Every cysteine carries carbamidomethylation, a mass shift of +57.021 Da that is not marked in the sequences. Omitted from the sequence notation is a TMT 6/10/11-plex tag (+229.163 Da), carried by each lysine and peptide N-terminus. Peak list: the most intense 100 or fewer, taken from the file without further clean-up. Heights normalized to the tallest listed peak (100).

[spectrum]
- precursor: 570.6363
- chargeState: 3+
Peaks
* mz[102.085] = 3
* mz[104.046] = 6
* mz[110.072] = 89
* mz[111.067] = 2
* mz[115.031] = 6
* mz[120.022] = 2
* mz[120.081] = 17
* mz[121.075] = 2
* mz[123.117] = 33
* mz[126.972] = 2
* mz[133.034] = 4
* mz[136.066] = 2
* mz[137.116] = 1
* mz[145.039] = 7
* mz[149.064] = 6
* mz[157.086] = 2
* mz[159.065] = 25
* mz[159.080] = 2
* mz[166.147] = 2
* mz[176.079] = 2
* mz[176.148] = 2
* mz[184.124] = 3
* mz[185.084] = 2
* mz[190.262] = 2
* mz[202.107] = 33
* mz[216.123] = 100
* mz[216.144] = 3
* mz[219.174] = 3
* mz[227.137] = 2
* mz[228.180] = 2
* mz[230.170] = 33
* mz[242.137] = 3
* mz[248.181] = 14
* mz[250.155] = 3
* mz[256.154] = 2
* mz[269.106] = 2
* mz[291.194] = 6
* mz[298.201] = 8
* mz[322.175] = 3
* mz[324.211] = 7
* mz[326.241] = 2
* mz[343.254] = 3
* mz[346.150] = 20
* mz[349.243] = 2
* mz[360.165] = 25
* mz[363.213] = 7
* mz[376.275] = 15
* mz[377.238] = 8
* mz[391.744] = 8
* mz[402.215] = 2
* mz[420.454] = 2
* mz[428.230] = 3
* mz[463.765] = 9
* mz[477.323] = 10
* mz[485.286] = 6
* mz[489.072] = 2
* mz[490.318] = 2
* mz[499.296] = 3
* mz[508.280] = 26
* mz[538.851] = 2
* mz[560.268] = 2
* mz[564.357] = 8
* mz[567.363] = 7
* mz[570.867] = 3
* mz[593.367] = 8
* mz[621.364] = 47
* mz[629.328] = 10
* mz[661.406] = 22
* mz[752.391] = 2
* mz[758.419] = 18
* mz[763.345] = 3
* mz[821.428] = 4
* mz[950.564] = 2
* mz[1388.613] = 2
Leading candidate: FMIHMCPSTK (near certain, 99%)
Modifications: only the fixed ones; Monoisotopic mass: 1708.8869 Da; Error: +0.1 ppm; Matched intensity: 42%; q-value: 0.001; Taxon: Homo sapiens; Neutral mass: 1708.887 Da; Residues the ladder does not order: none
Explained peaks: imm H (110.072), imm F (120.081), cleaved tag (230.170), a1 (349.243), y1 (376.275), b1 (377.238), y5-H2O(2+) (402.215), y2 (477.323), b2 (508.280), y3 (564.357), a3 (593.367), b3 (621.364), y4 (661.406), b4 (758.419), y5 (821.428)

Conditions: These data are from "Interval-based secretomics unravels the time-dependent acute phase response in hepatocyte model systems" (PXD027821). The sample material stems from Homo sapiens. Sample details: material: secretome (cell culture supernatant). Proteolysis: trypsin. Which instrument? Q Exactive.